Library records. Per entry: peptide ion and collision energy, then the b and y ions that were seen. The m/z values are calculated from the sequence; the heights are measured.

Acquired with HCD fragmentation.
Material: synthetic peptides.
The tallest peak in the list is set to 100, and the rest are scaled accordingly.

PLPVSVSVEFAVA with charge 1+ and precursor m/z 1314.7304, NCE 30
211.144 <61> [b2]
308.197 <39> [b3]
407.265 <100> [b4]
494.297 <48> [b5]
593.366 <60> [b6]
680.398 <60> [b7]
908.509 <53> [b9]
1055.577 <35> [b10]
1126.614 <26> [b11]

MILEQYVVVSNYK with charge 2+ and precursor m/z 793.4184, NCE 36
147.113 <14> [y1]
245.132 <100> [b2]
310.176 <30> [y2]
358.216 <16> [b3]
424.219 <24> [y3]
487.258 <9> [b4]
511.251 <83> [y4]
610.320 <47> [y5]
709.388 <47> [y6]
778.380 <2> [b6]
808.456 <28> [y7]
877.449 <2> [b7]
971.520 <22> [y8]
1099.578 <10> [y9]
1228.621 <11> [y10]
1341.705 <8> [y11]

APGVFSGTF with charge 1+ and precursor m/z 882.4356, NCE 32
166.086 <18> [y1]
169.097 <30> [b2]
226.119 <77> [b3]
267.134 <12> [y2]
324.155 <10> [y3]
325.187 <100> [b4]
472.255 <51> [b5]
558.256 <26> [y5]
559.287 <15> [b6]
616.309 <13> [b7]
717.357 <15> [b8]
811.398 <39> [y8]

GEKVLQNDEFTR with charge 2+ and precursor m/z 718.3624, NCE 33
175.119 <15> [y1]
187.071 <5> [b2]
276.167 <6> [y2]
315.166 <13> [b3]
385.214 <1> [b7^2]
414.235 <46> [b4]
423.235 <8> [y3]
527.319 <12> [b5]
552.278 <18> [y4]
625.330 <21> [y10^2]
655.377 <3> [b6]
667.305 <7> [y5]
781.348 <24> [y6]
884.447 <2> [b8]
909.406 <47> [y7]
1022.490 <100> [y8]
1121.559 <46> [y9]
1249.654 <3> [y10]

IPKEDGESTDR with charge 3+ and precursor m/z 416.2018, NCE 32
175.119 <46> [y1]
196.100 <1> [y3^2]
211.144 <2> [b2]
239.616 <3> [y4^2]
290.146 <14> [y2]
391.194 <22> [y3]
478.226 <62> [y4]
479.230 <13> [b9^2]
518.731 <57> [y9^2]
567.257 <71> [y10^2]
607.268 <6> [y5]
664.290 <54> [y6]
769.373 <1> [b7]
779.317 <43> [y7]
908.359 <100> [y8]
1036.454 <16> [y9]

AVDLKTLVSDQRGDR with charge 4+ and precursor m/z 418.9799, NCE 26
171.113 <13> [b2]
175.119 <6> [y1]
286.140 <4> [b3]
316.167 <61> [y5^2]
347.167 <1> [y3]
373.681 <2> [y6^2]
417.197 <24> [y7^2]
425.565 <15> [y11^3]
463.260 <18> [y12^3]
466.731 <23> [y8^2]
501.602 <100> [y13^3]
523.273 <17> [y9^2]
534.625 <22> [y14^3]
573.797 <64> [y10^2]
628.366 <2> [b6]
637.844 <21> [y11^2]
694.386 <2> [y12^2]
741.451 <2> [b7]

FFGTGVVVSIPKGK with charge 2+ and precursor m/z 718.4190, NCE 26
147.113 <2> [y1]
204.134 <10> [y2]
295.144 <32> [b2]
332.229 <3> [y3]
352.166 <15> [b3]
429.282 <100> [y4]
453.213 <11> [b4]
492.316 <2> [y10^2]
510.235 <5> [b5]
542.366 <9> [y5]
542.840 <5> [y11^2]
571.351 <34> [y12^2]
609.303 <17> [b6]
629.398 <34> [y6]
644.885 <18> [y13^2]
708.372 <12> [b7]
728.466 <40> [y7]
807.440 <6> [b8]
827.535 <51> [y8]
894.472 <2> [b9]
926.603 <10> [y9]
983.625 <26> [y10]
1007.556 <3> [b10]
1084.672 <7> [y11]
1141.694 <36> [y12]
1288.762 <1> [y13]

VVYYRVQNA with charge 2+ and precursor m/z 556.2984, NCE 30
199.144 <28> [b2]
204.098 <5> [y2]
332.156 <1> [y3]
362.207 <2> [b3]
457.230 <3> [y7^2]
587.326 <6> [y5]
681.372 <3> [b5]
750.389 <20> [y6]
780.440 <2> [b6]
908.499 <7> [b7]
913.453 <100> [y7]
1012.521 <9> [y8]

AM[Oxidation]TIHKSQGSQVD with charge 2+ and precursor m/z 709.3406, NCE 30
134.045 <10> [y1]
219.080 <48> [b2]
233.113 <26> [y2]
320.127 <42> [b3]
361.172 <10> [y3]
433.212 <6> [b4]
493.239 <10> [y9^2]
529.258 <13> [b10^2]
570.270 <16> [b5]
593.288 <100> [b11^2]
600.304 <13> [y11^2]
633.284 <10> [y6]
642.822 <71> [b12^2]
673.822 <10> [y12^2]
698.365 <16> [b6]
720.316 <10> [y7]
785.397 <10> [b7]
848.411 <29> [y8]
913.456 <13> [b8]
970.477 <13> [b9]
985.470 <68> [y9]
1057.510 <19> [b10]
1098.554 <10> [y10]
1185.568 <10> [b11]
1199.601 <23> [y11]